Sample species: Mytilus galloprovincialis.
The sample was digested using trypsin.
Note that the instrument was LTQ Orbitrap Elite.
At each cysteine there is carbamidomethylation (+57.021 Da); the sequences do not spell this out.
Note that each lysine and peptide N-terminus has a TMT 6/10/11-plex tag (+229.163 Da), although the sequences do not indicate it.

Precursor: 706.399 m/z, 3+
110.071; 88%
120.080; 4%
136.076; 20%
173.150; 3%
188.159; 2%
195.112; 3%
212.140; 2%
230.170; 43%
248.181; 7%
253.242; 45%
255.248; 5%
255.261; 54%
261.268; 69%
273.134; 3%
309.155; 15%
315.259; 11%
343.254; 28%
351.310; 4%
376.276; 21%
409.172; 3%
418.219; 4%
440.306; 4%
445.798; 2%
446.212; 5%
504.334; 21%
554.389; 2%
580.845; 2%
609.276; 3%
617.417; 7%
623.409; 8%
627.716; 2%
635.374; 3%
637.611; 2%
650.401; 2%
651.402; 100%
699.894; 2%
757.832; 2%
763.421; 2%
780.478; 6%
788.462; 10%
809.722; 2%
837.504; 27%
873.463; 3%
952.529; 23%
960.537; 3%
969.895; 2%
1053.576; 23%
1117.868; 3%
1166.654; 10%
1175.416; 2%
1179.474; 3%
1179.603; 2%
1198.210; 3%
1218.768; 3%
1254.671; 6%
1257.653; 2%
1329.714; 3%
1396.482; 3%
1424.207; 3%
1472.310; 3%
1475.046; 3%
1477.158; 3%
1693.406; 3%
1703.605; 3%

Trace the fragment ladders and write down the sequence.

Since the precursor at m/z 706.399 has charge 3+, its neutral mass is 2116.175 Da.

y ladder from the C-terminus, baseline water + proton = 19.018:
y1 376.276: +357.258 = K(+229.16)
y2 504.334: +128.058 = Q
y3 617.417: +113.083 = L/I
y4 780.478: +163.061 = Y
y5 837.504: +57.026 = G
y6 952.529: +115.025 = possibly D
y7 1053.576: +101.047 = T
y8 1166.654: +113.078 = L/I
y9 1329.714: +163.060 = Y
Intact peptide (MH+) less the final y ion: 787.47 = a gap of unknown composition

b-ion series, N-terminus onward, starting at 1.007 (a proton):
b1 343.254: +342.247 = L/I with the terminal +229.16
b2 440.306: +97.052 = P
b4 651.402: +211.096 = a gap that fits N + P (order open)
b5 788.462: +137.060 = H

So far the sequence reads LP(211.096 Da)HYLT(115.025 Da)GYLQK, with masses in place of the unread parts. I and L are not distinguished.

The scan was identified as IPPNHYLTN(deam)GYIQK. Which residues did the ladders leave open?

PN weighs 211.096, for the gap of 211.096.
N(deam) weighs 115.027, for the gap of 115.025.
The peptide's calculated mass is 2116.172 Da.

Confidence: 0.99
Matched peaks: 376.28 y1; 504.33 y2; 617.42 y3; 780.48 y4; 837.50 y5; 952.53 y6; 1053.58 y7; 1166.65 y8; 1329.71 y9; 343.25 b1; 440.31 b2; 651.40 b4; 788.46 b5; 315.26 a1; 623.41 a4; 195.11 internal-PP; 309.16 internal-PPN; 446.21 internal-PPNH; 609.28 internal-PPNHY; 110.07 imm. H; 136.08 imm. Y; 230.17 intact tag